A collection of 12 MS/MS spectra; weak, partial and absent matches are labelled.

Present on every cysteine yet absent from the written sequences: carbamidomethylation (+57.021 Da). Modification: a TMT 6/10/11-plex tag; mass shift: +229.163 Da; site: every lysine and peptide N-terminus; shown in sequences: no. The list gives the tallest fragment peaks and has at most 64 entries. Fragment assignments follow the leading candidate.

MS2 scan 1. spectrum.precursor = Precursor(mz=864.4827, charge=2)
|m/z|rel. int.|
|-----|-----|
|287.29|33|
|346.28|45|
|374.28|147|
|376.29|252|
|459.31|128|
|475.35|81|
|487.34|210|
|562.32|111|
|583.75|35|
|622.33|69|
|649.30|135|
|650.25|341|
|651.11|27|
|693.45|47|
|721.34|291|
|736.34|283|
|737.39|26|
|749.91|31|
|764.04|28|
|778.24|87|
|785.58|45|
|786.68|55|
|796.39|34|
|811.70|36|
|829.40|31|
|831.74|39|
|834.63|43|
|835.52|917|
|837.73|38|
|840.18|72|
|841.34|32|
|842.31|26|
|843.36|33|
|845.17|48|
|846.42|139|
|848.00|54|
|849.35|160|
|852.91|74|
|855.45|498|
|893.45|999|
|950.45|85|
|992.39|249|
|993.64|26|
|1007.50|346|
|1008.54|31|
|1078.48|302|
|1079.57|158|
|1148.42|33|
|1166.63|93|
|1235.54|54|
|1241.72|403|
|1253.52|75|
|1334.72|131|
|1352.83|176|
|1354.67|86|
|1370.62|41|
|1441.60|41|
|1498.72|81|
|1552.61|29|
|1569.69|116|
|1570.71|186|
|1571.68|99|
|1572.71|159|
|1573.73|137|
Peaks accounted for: 376.29 y1 | 475.35 y2 | 562.32 y3 | 649.30 y4 | 736.34 y5 | 835.52 y6 | 950.45 y7 | 1007.50 y8 | 1078.48 y9 | 1241.72 y10 | 1354.67 y11 | 1441.60 y12 | 287.29 b1 | 374.28 b2 | 487.34 b3 | 650.25 b4 | 721.34 b5 | 778.24 b6 | 893.45 b7 | 992.39 b8 | 1166.63 b10 | 1253.52 b11 | 1352.83 b12 | 1148.42 b10-H2O | 1235.54 b11-H2O | 1334.72 b12-H2O | 346.28 a2 | 459.31 a3 | 622.33 a4 | 693.45 a5 | 855.45 p-H2O++ | 651.11 b4 M+1 | 737.39 y5 M+1 | 1008.54 y8 M+1
Possible sequences:
* GSIYAGDVSSSVK [confident]
PTMs: only the fixed ones; Theoretical neutral mass: 1726.9507 Da; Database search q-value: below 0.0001; Stretches of unproven order: none

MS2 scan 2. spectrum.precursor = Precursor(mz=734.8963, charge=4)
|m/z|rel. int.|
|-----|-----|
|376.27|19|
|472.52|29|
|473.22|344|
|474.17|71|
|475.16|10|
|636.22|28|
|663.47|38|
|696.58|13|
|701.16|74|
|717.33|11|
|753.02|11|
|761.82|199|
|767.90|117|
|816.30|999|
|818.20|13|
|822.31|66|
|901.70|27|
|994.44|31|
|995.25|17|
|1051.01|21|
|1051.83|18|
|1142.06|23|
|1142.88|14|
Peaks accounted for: 473.22 y2 | 636.22 y3 | 767.90 y11++ | 816.30 y19+++ | 901.70 b14++ | 994.44 b15++ | 1051.01 b16++ | 1142.06 b18-H2O++ | 474.17 y2 M+1
Possible sequences:
* MEDIADFPVRPSDVWIVTYPK [probable]
PTMs: only the fixed ones; Theoretical neutral mass: 2935.5559 Da; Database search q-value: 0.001; Stretches of unproven order: M1-E2, D3-R10, P11-V14, V17-T18, P20-K21

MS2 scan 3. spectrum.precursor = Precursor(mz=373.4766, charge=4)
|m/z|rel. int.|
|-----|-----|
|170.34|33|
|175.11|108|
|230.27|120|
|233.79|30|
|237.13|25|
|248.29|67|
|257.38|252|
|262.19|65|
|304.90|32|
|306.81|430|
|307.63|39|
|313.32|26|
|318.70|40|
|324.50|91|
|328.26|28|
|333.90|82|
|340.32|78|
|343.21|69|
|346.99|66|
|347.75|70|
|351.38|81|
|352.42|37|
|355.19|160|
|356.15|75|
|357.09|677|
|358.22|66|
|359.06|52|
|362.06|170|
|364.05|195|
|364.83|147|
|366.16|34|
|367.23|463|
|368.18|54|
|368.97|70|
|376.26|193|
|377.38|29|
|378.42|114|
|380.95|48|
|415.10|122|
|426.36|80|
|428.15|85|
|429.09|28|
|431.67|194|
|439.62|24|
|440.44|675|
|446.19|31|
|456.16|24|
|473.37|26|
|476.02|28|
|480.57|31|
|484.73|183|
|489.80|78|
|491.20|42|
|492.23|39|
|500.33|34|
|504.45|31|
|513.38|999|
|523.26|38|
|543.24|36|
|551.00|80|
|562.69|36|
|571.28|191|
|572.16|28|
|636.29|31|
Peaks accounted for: 376.26 y1 | 513.38 y2 | 257.38 y2++ | 306.81 y3++ | 428.15 y5++ | 484.73 y6++ | 367.23 b1 | 523.26 b3 | 440.44 b6++ | 368.18 b1 M+1 | 377.38 y1 M+1
Possible sequences:
* HVGLNEVHK [confident]
PTMs: only the fixed ones; Theoretical neutral mass: 1489.8771 Da; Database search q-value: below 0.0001; Stretches of unproven order: V2-G3, N5-E6

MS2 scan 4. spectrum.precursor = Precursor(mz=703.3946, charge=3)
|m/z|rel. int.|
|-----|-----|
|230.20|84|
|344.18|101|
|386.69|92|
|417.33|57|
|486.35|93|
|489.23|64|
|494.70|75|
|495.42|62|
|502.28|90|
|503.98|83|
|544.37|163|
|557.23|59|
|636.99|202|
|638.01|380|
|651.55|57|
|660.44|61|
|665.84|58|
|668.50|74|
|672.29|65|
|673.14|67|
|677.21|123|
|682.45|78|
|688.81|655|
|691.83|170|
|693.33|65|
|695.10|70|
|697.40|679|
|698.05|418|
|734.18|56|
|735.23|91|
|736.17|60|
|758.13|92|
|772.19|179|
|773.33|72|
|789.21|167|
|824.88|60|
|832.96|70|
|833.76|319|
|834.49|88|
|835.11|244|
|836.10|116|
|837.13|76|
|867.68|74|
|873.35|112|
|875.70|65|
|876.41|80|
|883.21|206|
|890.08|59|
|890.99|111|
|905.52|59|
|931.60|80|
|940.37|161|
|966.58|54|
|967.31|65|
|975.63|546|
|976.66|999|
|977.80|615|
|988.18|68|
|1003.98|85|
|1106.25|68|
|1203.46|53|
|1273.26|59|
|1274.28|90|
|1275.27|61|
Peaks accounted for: 789.21 y4 | 502.28 y6++ | 1203.46 y8 | 833.76 y12++ | 883.21 y13++ | 344.18 b1 | 557.23 b3 | 758.13 b5 | 905.52 b6 | 503.98 b7++ | 660.44 b10++ | 772.19 y4-NH3 | 873.35 y5-NH3 | 494.70 b7-H2O++ | 544.37 b8-H2O++ | 697.40 p-H2O+++ | 773.33 y4-NH3 M+1
Possible sequences:
* NVNNSFTVITPCRK [confident]
PTMs: only the fixed ones; Theoretical neutral mass: 2107.1614 Da; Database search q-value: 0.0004; Stretches of unproven order: N4-S5, I9-T10, P11-K14

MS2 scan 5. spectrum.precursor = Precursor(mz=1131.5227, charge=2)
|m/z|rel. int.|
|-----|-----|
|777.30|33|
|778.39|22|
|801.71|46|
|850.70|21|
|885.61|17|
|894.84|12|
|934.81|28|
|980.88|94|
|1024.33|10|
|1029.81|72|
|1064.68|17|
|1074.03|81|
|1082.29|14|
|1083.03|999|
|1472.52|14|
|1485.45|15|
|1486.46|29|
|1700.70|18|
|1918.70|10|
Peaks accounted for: 777.30 b4 | 850.70 b12++ | 1029.81 b16++ | 801.71 b12-H3PO4++ | 980.88 b16-H3PO4++
Possible sequences:
* DLYRPLS(ph)SDDLDSVGDSV [possible]
* DLYRPLSS(ph)DDLDSVGDSV [possible]
* DLYRPLSSDDLDS(ph)VGDSV [unlikely]

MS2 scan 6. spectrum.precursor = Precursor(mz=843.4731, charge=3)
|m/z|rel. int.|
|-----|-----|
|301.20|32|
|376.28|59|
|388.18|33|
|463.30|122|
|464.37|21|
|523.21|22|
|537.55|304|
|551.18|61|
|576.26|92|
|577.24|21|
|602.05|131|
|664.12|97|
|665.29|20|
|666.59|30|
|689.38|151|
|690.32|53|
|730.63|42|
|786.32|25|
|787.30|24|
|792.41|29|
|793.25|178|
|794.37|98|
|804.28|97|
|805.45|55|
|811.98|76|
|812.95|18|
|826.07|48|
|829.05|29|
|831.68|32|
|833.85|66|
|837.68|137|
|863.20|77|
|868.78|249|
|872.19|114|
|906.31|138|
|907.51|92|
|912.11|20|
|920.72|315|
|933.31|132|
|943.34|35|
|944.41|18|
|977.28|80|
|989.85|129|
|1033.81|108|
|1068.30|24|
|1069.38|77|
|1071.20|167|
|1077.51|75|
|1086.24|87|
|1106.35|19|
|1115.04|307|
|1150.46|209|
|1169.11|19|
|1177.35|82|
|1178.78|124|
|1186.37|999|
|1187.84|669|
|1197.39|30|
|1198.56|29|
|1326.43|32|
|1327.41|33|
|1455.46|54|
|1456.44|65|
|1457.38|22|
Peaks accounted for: 376.28 y1 | 463.30 y2 | 576.26 y3 | 689.38 y4 | 804.28 y5 | 537.55 y7++ | 602.05 y8++ | 811.98 y11++ | 868.78 y12++ | 933.31 y13++ | 989.85 y14++ | 1071.20 y15++ | 1115.04 y16++ | 301.20 b1 | 388.18 b2 | 551.18 b3 | 793.25 b5 | 906.31 b6 | 1069.38 b7 | 1197.39 b8 | 1326.43 b9 | 1455.46 b10 | 920.72 b13++ | 1033.81 b15++ | 786.32 y5-H2O | 943.34 y6-NH3 | 523.21 a3 | 664.12 b4 or b9++ | 837.68 p-H2O+++ | 464.37 y2 M+1 | 577.24 y3 M+1 | 690.32 y4 M+1 | 794.37 b5 M+1 | 805.45 y5 M+1 | 944.41 y6-NH3 M+1 | 1327.41 b9 M+1
Possible sequences:
* ASYLEIYQEEIRDLLSK [confident]
PTMs: only the fixed ones; Theoretical neutral mass: 2527.3940 Da; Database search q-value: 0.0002; Stretches of unproven order: I11-R12

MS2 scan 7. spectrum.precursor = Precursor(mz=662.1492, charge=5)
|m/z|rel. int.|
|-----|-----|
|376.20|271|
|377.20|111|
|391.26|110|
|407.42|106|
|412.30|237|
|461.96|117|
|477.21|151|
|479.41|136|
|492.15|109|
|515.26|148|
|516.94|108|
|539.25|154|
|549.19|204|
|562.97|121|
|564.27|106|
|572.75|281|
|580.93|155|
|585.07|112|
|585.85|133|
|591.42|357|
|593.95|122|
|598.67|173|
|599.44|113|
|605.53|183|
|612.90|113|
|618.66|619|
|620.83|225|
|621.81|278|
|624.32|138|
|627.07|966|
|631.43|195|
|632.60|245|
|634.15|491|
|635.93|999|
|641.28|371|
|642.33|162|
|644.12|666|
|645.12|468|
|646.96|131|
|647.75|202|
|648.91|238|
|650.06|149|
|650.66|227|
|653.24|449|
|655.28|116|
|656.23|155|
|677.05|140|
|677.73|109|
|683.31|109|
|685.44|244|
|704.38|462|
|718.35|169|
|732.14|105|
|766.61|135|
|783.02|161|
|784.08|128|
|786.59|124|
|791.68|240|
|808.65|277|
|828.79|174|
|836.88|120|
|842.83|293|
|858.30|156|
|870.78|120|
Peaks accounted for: 376.20 y1 | 591.42 y8++ | 627.07 y9++ | 704.38 y17+++ | 653.24 b3
Possible sequences:
* FYIQGGDWGSLICTNIAQMVPNHVK [confident]
PTMs: only the fixed ones; Theoretical neutral mass: 3305.7095 Da; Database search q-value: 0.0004; Stretches of unproven order: F1-I3, Q4-W8, G9-I16, Q18-V24

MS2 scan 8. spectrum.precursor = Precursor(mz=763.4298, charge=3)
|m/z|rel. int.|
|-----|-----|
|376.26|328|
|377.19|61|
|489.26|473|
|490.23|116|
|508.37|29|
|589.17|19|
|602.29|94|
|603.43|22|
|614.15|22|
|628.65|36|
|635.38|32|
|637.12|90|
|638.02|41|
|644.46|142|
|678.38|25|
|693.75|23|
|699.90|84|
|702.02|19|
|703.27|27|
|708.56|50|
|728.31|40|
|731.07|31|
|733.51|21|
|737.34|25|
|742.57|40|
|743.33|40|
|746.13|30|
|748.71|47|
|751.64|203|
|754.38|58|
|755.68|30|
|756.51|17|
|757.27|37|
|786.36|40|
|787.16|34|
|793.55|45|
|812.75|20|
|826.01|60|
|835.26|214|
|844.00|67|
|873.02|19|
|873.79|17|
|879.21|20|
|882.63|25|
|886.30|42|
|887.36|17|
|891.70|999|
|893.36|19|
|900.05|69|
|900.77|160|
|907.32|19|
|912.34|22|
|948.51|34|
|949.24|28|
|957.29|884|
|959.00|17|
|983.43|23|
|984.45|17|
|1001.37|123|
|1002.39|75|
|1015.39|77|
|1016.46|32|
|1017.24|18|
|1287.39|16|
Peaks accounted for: 376.26 y1 | 489.26 y2 | 602.29 y3 | 703.27 y4 | 644.46 y10++ | 708.56 y11++ | 751.64 y12++ | 786.36 b5 | 1001.37 b7 | 678.38 b11++ | 844.00 b14++ | 900.77 b15++ | 957.29 b16++ | 983.43 b7-H2O | 891.70 b15-H2O++ | 835.26 b14-H2O++ or b14-NH3++ | 377.19 y1 M+1 | 490.23 y2 M+1 | 603.43 y3 M+1 | 984.45 b7-H2O M+1 | 1002.39 b7 M+1
Possible sequences:
* SLQDLSQPGAEETTLLK [probable]
PTMs: only the fixed ones; Theoretical neutral mass: 2287.2677 Da; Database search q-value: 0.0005; Stretches of unproven order: S1-L5, P8-E11, E12-T13

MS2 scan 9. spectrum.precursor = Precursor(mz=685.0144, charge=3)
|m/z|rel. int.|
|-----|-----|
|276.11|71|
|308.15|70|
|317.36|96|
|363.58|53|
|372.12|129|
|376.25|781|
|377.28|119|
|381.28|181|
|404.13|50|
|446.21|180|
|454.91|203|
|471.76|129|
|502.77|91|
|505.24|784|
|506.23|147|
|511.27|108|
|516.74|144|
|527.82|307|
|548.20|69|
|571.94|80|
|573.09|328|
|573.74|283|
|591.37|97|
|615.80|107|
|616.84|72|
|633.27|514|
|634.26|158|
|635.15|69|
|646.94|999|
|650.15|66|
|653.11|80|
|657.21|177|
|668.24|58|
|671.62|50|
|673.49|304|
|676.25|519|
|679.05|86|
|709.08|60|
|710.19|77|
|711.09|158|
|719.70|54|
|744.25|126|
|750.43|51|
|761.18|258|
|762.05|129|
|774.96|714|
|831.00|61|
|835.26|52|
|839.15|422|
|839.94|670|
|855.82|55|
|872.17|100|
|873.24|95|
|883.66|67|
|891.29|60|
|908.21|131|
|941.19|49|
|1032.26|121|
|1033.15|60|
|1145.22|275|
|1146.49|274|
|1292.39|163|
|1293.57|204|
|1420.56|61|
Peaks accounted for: 376.25 y1 | 505.24 y2 | 633.27 y3 | 317.36 y3++ | 761.18 y4 | 381.28 y4++ | 908.21 y5 | 454.91 y5++ | 511.27 y6++ | 591.37 y7++ | 709.08 b4 | 872.17 b5 | 1032.26 b6 | 516.74 b6++ | 1145.22 b7 | 573.09 b7++ | 1292.39 b8 | 646.94 b8++ | 1420.56 b9 | 711.09 b9++ | 774.96 b10++ | 839.15 b11++ | 744.25 y4-NH3 | 891.29 y5-NH3 | 679.05 p-H2O+++ | 377.28 y1 M+1 | 506.23 y2 M+1 | 634.26 y3 M+1 | 762.05 y4 M+1 | 1033.15 b6 M+1
Possible sequences:
* VGCYYCLFQQEK [confident]
PTMs: only the fixed ones; Theoretical neutral mass: 2052.0214 Da; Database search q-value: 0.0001; Stretches of unproven order: V1-Y4

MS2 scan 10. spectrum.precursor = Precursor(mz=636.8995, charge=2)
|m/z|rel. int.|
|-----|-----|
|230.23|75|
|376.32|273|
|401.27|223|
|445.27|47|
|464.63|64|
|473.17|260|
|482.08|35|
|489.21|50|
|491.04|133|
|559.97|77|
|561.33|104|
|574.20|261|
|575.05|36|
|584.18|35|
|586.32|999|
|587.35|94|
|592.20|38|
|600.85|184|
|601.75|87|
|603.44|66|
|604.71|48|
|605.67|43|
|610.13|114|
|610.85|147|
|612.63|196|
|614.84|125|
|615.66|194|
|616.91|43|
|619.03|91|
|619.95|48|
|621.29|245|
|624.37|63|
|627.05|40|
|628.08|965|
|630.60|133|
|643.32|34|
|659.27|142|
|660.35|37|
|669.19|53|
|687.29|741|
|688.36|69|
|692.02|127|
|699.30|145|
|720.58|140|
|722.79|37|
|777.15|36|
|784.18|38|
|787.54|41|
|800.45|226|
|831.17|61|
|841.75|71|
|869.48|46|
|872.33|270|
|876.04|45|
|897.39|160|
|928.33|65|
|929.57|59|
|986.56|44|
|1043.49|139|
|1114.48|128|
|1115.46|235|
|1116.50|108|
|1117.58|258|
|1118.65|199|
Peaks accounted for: 376.32 y1 | 489.21 y2 | 586.32 y3 | 699.30 y4 | 800.45 y5 | 986.56 y7 | 473.17 b3 | 574.20 b4 | 687.29 b5 | 897.39 b7 | 445.27 a3 | 659.27 a5 | 869.48 a7 | 628.08 p-H2O++ | 575.05 b4 M+1 | 587.35 y3 M+1 | 688.36 b5 M+1
Possible sequences:
* GGETLPLK [confident]
PTMs: only the fixed ones; Theoretical neutral mass: 1271.7855 Da; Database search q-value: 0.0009; Stretches of unproven order: G2-E3

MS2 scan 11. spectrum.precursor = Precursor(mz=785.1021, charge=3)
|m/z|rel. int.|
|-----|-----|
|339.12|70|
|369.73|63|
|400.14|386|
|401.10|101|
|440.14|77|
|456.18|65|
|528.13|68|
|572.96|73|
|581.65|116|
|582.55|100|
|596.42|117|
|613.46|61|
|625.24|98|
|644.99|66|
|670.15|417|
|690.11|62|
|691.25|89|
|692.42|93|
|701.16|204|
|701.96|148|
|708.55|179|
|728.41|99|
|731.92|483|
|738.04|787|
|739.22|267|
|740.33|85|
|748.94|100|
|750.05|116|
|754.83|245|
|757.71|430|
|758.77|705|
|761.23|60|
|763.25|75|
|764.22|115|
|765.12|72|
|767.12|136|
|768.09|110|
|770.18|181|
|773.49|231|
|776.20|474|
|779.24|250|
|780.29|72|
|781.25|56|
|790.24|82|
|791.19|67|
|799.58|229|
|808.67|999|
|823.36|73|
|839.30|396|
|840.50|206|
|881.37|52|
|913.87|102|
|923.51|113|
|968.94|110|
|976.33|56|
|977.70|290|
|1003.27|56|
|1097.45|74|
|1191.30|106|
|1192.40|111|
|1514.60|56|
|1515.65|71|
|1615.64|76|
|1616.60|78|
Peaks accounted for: 400.14 y4 | 738.04 y7 | 369.73 y7++ | 839.30 y8 | 581.65 y11++ | 625.24 y12++ | 770.18 y15++ | 728.41 b6 | 1191.30 b11 | 596.42 b11++ | 644.99 b12++ | 701.16 b13++ | 1514.60 b14 | 757.71 b14++ | 1615.64 b15 | 808.67 b15++ | 977.70 b18++ | 572.96 y11-H2O++ | 692.42 b13-H2O++ | 748.94 b14-H2O++ | 799.58 b15-H2O++ | 913.87 y18++ or b17++ | 779.24 p-H2O+++ | 401.10 y4 M+1 | 739.22 y7 M+1 | 1616.60 b15 M+1
Possible sequences:
* ALGGSLSSSDSPLLTPLQPGAR [probable]
PTMs: only the fixed ones; Theoretical neutral mass: 2352.2852 Da; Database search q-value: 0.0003; Stretches of unproven order: A1-L6, S8-D10, P16-Q18, P19-R22

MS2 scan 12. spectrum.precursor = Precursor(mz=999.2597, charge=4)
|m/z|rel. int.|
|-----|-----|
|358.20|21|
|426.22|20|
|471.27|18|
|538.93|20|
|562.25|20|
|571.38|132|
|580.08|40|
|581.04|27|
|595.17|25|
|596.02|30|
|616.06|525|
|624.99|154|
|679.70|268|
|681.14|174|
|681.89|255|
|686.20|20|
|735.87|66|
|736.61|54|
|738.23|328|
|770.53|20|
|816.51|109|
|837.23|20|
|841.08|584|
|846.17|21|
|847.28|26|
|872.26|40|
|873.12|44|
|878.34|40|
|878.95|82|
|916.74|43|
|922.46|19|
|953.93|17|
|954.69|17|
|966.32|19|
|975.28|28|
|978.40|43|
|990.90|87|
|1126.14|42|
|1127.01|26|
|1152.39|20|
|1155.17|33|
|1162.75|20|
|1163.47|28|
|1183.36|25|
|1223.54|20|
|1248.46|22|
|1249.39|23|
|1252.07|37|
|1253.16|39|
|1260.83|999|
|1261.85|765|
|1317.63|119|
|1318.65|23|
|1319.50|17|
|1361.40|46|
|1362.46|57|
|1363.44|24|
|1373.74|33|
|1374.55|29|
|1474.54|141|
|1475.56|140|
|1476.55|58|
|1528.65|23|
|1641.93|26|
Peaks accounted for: 426.22 y6++ | 595.17 y9++ | 679.70 y11++ | 735.87 y12++ | 1155.17 y19++ | 1260.83 y21++ | 841.08 y21+++ | 1317.63 y22++ | 1373.74 y23++ | 686.20 b4 | 846.17 b5 | 975.28 b6 | 1248.46 b9 | 624.99 b9++ | 1361.40 b10 | 681.14 b10++ | 1474.54 b11 | 738.23 b11++ | 1475.56 b11 M+1
Possible sequences:
* GVNWCETTALLPNGGCQYLCLPAPQIGPHSPK [probable]
PTMs: only the fixed ones; Theoretical neutral mass: 3993.0105 Da; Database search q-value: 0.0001; Stretches of unproven order: G1-W4, T7-A9, P12-N13, G14-C20, P22-A23, P24-I26, G27-K32

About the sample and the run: This one is from Mus musculus. Proteolytic enzyme: trypsin. Fragmentation method: CID. The fragment scans are low resolution (about ±0.5 m/z).